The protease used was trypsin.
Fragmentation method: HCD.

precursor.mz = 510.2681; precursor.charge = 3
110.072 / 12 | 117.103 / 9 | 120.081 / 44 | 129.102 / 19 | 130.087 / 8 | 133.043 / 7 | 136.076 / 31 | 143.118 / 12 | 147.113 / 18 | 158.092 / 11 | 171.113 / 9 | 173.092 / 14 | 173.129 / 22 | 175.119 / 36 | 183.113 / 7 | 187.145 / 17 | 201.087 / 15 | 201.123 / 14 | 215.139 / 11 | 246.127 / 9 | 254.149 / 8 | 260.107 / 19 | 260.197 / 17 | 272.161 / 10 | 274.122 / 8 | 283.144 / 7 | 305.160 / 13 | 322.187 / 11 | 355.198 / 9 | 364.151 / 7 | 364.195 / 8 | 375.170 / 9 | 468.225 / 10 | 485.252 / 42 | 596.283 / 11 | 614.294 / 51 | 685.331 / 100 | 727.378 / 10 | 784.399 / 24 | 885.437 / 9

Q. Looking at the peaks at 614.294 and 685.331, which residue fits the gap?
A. With a residue mass of 71.037, alanine (A) matches the gap of 71.037.

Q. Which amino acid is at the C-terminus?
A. Arginine, written R.

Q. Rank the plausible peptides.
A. VC[Carbamidomethyl]LTGLTVAEYFR
Confidence in the match: high
Also possible: none in contention

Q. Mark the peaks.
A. 120.081 (imm F), 133.043 (imm C(cam)), 136.076 (imm Y), 143.118 (internal GL-CO), 158.092 (y1-NH3), 171.113 (internal GL), 173.092 (internal AE-CO), 173.129 (internal TV-CO), 175.119 (y1), 183.113 (internal TV-H2O), 187.145 (internal LT-CO), 201.087 (internal AE), 201.123 (internal TV), 215.139 (internal LT), 246.127 (internal C[Carbamidomethyl]L-CO), 254.149 (internal LTG-H2O), 260.107 (b2), 272.161 (internal LTG), 274.122 (internal C[Carbamidomethyl]L), 305.160 (y2-NH3), 322.187 (y2), 364.151 (internal AEY), 375.170 (internal C[Carbamidomethyl]LT), 468.225 (y3-NH3), 485.252 (y3), 596.283 (y4-H2O), 614.294 (y4), 685.331 (y5), 727.378 (b7-H2O), 784.399 (y6)

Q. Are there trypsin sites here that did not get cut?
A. No.

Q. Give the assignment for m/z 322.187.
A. Peak at m/z 322.187, assigned y2: the last 2 residues (FR), charge 1+.

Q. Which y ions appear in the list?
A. y1, y2, y3, y4, y5 and y6.